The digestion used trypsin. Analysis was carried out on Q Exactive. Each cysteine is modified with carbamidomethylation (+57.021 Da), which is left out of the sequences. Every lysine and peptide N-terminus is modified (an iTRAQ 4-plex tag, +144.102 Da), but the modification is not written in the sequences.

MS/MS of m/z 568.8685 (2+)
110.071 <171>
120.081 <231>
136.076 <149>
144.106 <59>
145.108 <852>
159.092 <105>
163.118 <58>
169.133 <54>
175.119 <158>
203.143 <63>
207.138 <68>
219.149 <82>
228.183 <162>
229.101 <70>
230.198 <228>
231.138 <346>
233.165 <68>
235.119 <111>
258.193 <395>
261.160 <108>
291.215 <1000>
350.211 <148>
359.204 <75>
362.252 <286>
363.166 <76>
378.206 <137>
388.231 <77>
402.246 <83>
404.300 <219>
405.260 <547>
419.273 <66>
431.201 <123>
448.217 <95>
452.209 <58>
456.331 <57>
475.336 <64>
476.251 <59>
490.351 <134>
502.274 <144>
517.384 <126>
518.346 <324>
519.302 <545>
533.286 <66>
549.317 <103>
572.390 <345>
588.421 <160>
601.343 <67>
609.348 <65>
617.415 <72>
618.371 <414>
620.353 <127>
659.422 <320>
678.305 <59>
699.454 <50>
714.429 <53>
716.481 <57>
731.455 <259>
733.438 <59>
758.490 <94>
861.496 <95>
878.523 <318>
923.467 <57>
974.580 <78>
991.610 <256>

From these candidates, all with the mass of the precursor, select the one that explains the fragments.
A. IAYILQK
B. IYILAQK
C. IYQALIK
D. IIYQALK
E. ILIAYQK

C. Matching the b and y ions to the spectrum gives 3 for A, 4 for B, 9 for C, 5 for D and 3 for E.

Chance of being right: 0.99
Peak identities:
136.076  immonium Y
145.108  whole tag
230.198  a1
258.193  b1
291.215  y1
363.166  internal YQA
404.300  y2
476.251  internal YQAL
517.384  y3
549.317  b3
588.421  y4
620.353  b4
699.454  y5-NH3
716.481  y5
733.438  b5